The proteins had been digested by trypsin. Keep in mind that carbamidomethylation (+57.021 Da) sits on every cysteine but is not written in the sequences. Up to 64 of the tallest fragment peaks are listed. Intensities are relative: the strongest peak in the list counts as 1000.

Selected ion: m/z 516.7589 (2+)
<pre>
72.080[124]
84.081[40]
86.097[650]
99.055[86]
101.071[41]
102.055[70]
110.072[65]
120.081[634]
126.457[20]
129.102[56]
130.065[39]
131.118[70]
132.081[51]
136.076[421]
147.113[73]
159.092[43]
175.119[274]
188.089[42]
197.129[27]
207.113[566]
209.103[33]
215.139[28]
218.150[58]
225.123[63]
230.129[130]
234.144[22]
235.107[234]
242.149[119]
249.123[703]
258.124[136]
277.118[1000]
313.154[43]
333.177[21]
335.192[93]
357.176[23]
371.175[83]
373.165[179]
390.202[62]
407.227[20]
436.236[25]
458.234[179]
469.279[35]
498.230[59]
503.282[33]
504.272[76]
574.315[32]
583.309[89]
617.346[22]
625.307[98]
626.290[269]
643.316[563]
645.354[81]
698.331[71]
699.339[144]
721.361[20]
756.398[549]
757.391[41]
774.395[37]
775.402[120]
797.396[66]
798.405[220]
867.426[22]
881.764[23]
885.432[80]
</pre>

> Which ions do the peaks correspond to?
imm(L/I) (86.097) | imm(Q) (101.071) | imm(E) (102.055) | imm(F) (120.081) | y1 (175.119) | int(IQ) (242.149) | a2 (249.123) | b2 (277.118) | y6-18(2+) (313.154) | b3 (390.202) | y4 (458.234) | y5-17 (498.230) | y6-18 (625.307) | y6-17 (626.290) | y6 (643.316) | y7 (756.398) | y8-18 (867.426)

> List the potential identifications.
FEIQGPADR
Reliability: almost certain, 99%
Other contenders: none

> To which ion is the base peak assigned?
The peak at m/z 277.118 comes from b2, that is, the first 2 residues (FE), charge 1+.

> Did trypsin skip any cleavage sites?
No site was missed.

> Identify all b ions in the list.
b2 and b3.